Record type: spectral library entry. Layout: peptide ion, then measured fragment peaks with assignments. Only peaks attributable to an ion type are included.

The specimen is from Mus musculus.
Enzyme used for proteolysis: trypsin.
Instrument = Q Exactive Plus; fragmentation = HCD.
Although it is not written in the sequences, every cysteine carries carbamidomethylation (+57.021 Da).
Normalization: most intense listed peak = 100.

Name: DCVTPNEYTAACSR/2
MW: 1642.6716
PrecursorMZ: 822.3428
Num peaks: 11
276.064 57 b2
375.133 6 b3
422.178 6 y3
476.176 11 b4
564.251 9 y5
665.300 13 y6
828.363 24 y7
957.408 8 y8
1168.505 100 y10
1269.549 29 y11
1368.601 7 y12
How sure: 99%

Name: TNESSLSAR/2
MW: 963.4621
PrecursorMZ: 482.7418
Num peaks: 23
74.061 97 a1
84.045 39 imm E-H2O
86.097 67 imm L/I
87.056 16 imm N
102.056 22 imm E
112.087 7 imm R-NH3
159.076 8 int(SA)
175.119 60 y1
188.104 7 a2
199.072 31 b2-NH3
216.098 79 b2
217.082 7 int(ES)
244.093 18 int(NE)
328.115 17 b3-NH3
333.187 35 y3
345.143 7 b3
446.274 29 y4
474.230 49 parent-NH3^2
533.305 78 y5
620.336 100 y6
731.367 8 y7-H2O
749.380 93 y7
863.419 7 y8
How sure: 90%

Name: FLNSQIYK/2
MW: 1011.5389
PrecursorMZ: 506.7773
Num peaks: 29
84.045 4 imm Q-NH3
84.081 11 imm K-NH3
86.097 50 imm L/I
87.056 2 imm N
101.071 10 imm Q
120.081 100 imm F
129.102 13 y1-H2O
130.086 7 y1-NH3
136.076 27 imm Y
147.113 14 y1
214.154 1 int(QI-CO)
216.098 3 int(SQ)
228.134 1 int(LN)
233.164 53 a2
242.150 1 int(QI)
261.159 7 b2
292.166 2 y2-H2O
310.175 11 y2
312.129 3 int(NSQ-H2O)
329.183 2 int(SQI)
330.140 13 int(NSQ)
423.259 6 y3
443.225 8 int(LNSQ)
551.320 2 y4
638.350 7 y5
734.384 2 y6-H2O
735.366 5 y6-NH3
752.391 30 y6
865.474 9 y7
How sure: 99%

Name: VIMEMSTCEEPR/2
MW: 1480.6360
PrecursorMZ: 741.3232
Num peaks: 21
104.053 26 imm M
175.119 6 y1
185.165 100 a2
213.159 62 b2
217.136 49 int(IM-CO)
233.095 21 int(ME-CO)
245.132 27 int(IM)
255.145 5 y2-NH3
261.089 40 int(ME)
272.171 49 y2
344.200 7 b3
374.175 7 int(IME)
401.212 7 y3
473.244 7 b4
530.256 5 y4
690.283 20 y5
791.330 20 y6
878.367 68 y7
1009.403 63 y8
1138.441 45 y9
1269.488 73 y10
How sure: 99%

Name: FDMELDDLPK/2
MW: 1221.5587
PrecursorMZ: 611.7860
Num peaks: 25
86.097 31 imm L/I
104.053 20 imm M
120.081 100 imm F
129.102 14 y1-H2O
130.086 4 y1-NH3
147.112 9 y1
226.154 4 y2-H2O
233.094 5 int(ME-CO)
235.107 23 a2
244.165 38 y2
261.090 10 int(ME)
263.102 26 b2
326.170 3 int(DLP)
344.144 6 int(LDD)
357.250 8 y3
376.118 5 int(DME)
472.276 6 y4
473.189 5 int(ELDD)
489.200 4 int(DMEL)
587.301 8 y5
700.385 19 y6
811.411 3 y7-H2O
829.427 11 y7
960.466 16 y8
1075.491 8 y9
How sure: 99%